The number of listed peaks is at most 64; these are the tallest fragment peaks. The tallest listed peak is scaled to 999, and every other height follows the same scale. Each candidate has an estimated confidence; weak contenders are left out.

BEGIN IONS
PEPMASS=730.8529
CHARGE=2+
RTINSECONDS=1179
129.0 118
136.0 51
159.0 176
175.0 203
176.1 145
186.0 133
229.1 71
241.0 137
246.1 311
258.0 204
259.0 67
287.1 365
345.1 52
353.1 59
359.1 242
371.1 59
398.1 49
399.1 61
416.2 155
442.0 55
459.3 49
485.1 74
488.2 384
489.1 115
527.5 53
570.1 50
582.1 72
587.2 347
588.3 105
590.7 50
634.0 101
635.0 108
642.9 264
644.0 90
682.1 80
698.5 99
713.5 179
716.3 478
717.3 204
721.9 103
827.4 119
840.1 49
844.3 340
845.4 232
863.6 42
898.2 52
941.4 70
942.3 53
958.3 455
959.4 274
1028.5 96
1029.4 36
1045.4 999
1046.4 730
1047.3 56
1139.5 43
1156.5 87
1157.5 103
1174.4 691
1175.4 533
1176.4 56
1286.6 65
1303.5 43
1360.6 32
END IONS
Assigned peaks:
| m/z | ion |
|---|---|
| 175.0 | y_1+ |
| 246.1 | y_2+ |
| 359.1 | y_3+ |
| 488.2 | y_4+ |
| 587.2 | y_5+ |
| 716.3 | y_6+ |
| 844.3 | y_7+ |
| 958.3 | y_8+ |
| 1045.4 | y_9+ |
| 1174.4 | y_10+ |
| 159.0 | b_2+ |
| 287.1 | b_3+ |
| 416.2 | b_4+ |
| 1286.6 | b_12+ |
| 229.1 | y_2-NH3+ |
| 941.4 | y_8-NH3+ |
| 1028.5 | y_9-NH3+ |
| 1156.5 | y_10-H2O+ |
| 1157.5 | y_10-NH3+ |
| 642.9 | y_11-H2O++ |
| 398.1 | b_4-H2O+ |
| 399.1 | b_4-NH3+ |
| 485.1 | b_5-H2O+ |
| 721.9 | precursor-H2O++ |
| 489.1 | y_4+ iso1 |
| 588.3 | y_5+ iso1 |
| 717.3 | y_6+ iso1 |
| 845.4 | y_7+ iso1 |
| 942.3 | y_8-NH3+ iso1 |
| 959.4 | y_8+ iso1 |
| 1029.4 | y_9-NH3+ iso1 |
| 1046.4 | y_9+ iso1 |
| 1175.4 | y_10+ iso1 |
Top hit: TGQESNQEVEIAR
Certainty: 0.99
Mass error: +0.6 ppm | Bonds covered: 11 of 12 | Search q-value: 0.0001 | From protein: cAMP-dependent protein kinase type II-alpha regulatory subunit (XELAEV_18025923mg, A0A974D396) | Location: 318-330 | Neutral mass: 1459.691 Da | Order taken from the database: T1-G2

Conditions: This one is from Xenopus laevis. Sample conditions: material: egg extract; extract: biotinylated H3.3 N-terminal tail peptide pull-down, streptavidin beads. Proteolysis was carried out with trypsin. Mass spectrometer: Orbitrap Fusion. Fragmentation method: HCD. Expect fragment mass errors of up to 0.5 m/z.